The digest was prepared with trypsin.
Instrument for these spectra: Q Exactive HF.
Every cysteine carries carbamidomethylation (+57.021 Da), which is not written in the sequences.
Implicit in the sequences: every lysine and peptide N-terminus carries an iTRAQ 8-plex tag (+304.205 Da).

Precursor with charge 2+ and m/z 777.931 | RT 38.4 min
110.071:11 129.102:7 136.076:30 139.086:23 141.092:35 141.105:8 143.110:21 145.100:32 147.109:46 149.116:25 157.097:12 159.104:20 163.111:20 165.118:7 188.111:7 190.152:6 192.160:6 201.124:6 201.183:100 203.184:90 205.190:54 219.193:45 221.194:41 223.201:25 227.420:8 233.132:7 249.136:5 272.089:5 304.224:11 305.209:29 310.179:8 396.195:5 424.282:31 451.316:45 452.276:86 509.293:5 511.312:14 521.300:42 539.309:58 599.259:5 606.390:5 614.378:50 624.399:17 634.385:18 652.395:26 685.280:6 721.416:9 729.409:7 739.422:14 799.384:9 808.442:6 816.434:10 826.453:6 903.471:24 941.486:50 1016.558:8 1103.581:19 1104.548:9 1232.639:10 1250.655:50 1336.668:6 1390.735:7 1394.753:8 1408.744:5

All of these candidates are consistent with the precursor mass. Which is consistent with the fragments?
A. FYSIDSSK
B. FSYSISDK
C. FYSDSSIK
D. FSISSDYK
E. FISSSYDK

The answer is D, FSISSDYK. Matched b and y ion counts: 4 for A, 6 for B, 4 for C, 14 for D and 10 for E.

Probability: 99%
Peak labels:
b1	452.276
b2	539.309
y2	614.378
b6	941.486
y1	451.316
b2-H2O	521.300
a1	424.282
Imm-Y	136.076
whole tag	305.209
b3	652.395
y5	903.471
y7	1103.581
b3-H2O	634.385
a3	624.399
b4	739.422
a2	511.312
y4	816.434
b4-H2O	721.416
b7	1104.548
y6	1016.558
y3	729.409
b5-H2O	808.442
internal SI	201.124
b5	826.453